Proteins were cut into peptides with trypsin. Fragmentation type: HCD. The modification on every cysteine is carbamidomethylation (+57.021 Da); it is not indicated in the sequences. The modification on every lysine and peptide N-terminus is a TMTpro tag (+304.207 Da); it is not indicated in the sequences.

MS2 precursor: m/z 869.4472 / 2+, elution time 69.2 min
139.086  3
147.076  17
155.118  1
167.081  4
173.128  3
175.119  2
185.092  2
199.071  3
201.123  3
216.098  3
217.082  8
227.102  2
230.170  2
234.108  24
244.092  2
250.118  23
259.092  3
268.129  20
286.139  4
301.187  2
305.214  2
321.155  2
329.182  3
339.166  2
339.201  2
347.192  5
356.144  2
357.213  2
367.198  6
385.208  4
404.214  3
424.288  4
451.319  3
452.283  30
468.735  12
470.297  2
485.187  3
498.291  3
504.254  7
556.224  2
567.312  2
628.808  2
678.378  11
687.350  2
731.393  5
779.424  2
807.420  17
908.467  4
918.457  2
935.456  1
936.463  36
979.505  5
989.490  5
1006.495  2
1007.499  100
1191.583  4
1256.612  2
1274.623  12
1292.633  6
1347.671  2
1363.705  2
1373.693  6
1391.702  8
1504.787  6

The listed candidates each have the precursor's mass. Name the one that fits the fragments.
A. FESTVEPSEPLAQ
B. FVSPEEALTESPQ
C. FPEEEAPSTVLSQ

Best fit: C
The number of matched b and y ions is 2 for A, 2 for B and 13 for C.

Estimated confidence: 0.99
Peaks accounted for: y1 147.076; y2 234.108; y3 347.192; y7 731.393; b1 452.283; b3 678.378; b4 807.420; b5 936.463; b6 1007.499; b8 1191.583; b9 1292.633; b10 1391.702; b11 1504.787; y2-H2O 216.098; y2-NH3 217.082; y3-H2O 329.182; b5-H2O 918.457; b6-H2O 989.490; b9-H2O 1274.623; b10-H2O 1373.693; a1 424.288; a4 779.424; a5 908.467; a6 979.505; a10 1363.705; internal PS-H2O 167.081; internal TV-CO 173.128; internal PS 185.092; internal TV 201.123; internal PE 227.102; internal EE 259.092; internal PST-H2O 268.129; internal PST 286.139; internal PEE 356.144; internal PSTV 385.208; internal PEEE 485.187; internal PSTVL 498.291; internal PEEEA 556.224; whole tag 305.214